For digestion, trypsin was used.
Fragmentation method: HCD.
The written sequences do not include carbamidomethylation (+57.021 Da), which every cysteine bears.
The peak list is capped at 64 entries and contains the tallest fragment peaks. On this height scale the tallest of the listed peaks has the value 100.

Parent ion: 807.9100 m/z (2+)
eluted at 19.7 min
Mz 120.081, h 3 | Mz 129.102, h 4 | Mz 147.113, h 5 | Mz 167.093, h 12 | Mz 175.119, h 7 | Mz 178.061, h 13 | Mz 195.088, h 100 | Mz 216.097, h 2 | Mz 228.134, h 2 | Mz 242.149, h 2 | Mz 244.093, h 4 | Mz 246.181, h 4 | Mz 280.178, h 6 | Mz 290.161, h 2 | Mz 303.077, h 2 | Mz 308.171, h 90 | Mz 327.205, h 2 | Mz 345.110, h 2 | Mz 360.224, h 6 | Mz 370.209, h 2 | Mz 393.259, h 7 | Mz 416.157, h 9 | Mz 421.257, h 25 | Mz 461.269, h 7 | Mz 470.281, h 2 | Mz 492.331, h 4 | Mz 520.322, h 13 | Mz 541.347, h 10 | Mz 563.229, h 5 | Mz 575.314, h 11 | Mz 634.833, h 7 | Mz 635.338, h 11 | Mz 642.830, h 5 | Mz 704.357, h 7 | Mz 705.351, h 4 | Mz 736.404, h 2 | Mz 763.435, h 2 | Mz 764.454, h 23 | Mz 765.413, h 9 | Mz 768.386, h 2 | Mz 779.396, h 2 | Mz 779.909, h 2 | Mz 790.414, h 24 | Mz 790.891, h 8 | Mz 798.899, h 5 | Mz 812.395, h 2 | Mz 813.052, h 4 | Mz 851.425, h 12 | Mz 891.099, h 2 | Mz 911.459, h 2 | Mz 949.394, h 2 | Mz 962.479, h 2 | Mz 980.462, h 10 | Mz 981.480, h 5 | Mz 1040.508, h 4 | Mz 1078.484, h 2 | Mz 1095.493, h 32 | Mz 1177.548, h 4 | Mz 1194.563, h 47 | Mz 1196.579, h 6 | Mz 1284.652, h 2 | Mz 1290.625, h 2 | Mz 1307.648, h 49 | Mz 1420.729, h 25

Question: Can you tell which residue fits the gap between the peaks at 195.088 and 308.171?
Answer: That is a gap of 113.083, so it matches leucine or isoleucine (L/I) (residue mass 113.084).

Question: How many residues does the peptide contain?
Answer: 14 residues in total.

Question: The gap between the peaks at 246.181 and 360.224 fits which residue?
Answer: A gap of 114.043 fits asparagine (N), residue mass 114.043.

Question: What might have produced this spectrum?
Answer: GHIIVDEFQ(deam)NTNVK, probability 0.99

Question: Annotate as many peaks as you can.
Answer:
mz,ion
147.113,y_1
246.181,y_2
360.224,y_3
461.269,y_4
575.314,y_5
704.357,y_6
851.425,y_7
980.462,y_8
1095.493,y_9
1194.563,y_10
1307.648,y_11
1420.729,y_12
779.396,y_13(2+)
195.088,b_2
308.171,b_3
421.257,b_4
520.322,b_5
911.459,b_8
1040.508,b_9
129.102,y_1-18
1290.625,y_11-17
290.161,b_3-18
167.093,a_2
280.178,a_3
393.259,a_4
492.331,a_5
798.899,parent-18(2+)
216.097,NT internal
244.093,Q(deam)N internal
120.081,imm(F)

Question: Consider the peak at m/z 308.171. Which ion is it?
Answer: m/z: 308.171 | Ion: b_3 | Description: the first 3 residues (GHI), charge 1+

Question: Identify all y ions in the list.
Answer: y1, y2, y3, y4, y5, y6, y7, y8, y9, y10, y11, y12 and y13.